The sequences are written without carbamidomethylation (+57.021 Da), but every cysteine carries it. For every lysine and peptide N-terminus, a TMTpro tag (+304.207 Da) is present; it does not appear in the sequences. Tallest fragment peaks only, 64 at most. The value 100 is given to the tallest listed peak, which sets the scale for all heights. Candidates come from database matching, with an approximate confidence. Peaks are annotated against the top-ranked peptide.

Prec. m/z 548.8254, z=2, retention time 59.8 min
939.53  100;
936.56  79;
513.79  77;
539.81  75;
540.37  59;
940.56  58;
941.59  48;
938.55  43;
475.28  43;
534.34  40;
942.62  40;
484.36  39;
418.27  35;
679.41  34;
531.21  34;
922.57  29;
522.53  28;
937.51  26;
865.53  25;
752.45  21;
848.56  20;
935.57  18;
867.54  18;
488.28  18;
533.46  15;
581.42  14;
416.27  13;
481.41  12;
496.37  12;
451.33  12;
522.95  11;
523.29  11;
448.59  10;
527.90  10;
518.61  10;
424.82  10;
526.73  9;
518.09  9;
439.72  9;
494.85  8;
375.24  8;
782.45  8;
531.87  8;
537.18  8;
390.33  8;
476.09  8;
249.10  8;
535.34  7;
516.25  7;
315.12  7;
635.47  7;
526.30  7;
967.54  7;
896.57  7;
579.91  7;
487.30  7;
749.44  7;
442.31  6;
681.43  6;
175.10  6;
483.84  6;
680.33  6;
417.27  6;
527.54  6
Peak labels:
parent-H2O++ 539.81
b1 418.27
y6 679.41
b6 922.57
b5 865.53
b4 752.45
b5-NH3 848.56
b2 581.42
a1 390.33
y5 516.25
y4-NH3 442.31
y1 175.10
y6 isotope 680.33
Suggested sequence: LYGNLGR (high, 95%)
Chemical formula: C43[13C]7H82N12[15N]2O13 | Calculated monoisotopic mass: 1095.6361 Da | Mass error: +0.1 ppm | Bond coverage: 5 of 6 | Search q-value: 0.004 | Taxon: Streptomyces formicae | Precursor neutral mass: 1095.636 Da | Residues the ladder does not order: G3-N4

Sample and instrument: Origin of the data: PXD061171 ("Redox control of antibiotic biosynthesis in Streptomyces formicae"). The sample under study is from Streptomyces formicae. Experimental condition: material: whole-cell biomass; medium: SFM agar; time: 5 days growth. The proteins underwent trypsin digestion. Which instrument and fragmentation? Orbitrap Eclipse and CID. Low-resolution MS/MS; allow 0.5 m/z on fragment masses.